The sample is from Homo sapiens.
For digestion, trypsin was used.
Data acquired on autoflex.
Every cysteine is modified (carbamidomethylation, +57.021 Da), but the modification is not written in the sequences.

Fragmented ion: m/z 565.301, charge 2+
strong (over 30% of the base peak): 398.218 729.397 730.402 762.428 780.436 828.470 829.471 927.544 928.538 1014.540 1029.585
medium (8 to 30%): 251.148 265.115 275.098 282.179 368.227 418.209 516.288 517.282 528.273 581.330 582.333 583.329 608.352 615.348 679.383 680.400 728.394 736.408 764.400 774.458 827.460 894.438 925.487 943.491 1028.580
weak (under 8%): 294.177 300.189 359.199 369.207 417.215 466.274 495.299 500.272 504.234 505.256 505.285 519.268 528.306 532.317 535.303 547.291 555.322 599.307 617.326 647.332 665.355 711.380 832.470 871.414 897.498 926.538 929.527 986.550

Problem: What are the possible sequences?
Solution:
#1 IHFPLATYAP, 0.99

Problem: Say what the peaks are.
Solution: b2 (251.15) | PLA internal (282.18) | b3 (398.22) | y5-H2O (504.23) | b5 (608.35) | y6-H2O (617.33) | b6 (679.38) | b7-H2O (762.43) | b7 (780.44) | b8-H2O (925.49) | b8 (943.49) | b9 (1014.54)

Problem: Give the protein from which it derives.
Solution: Tubulin alpha-1A chain (TUBA1A, Q71U36), residues 265 to 274; number of other genes with the same peptide: 5.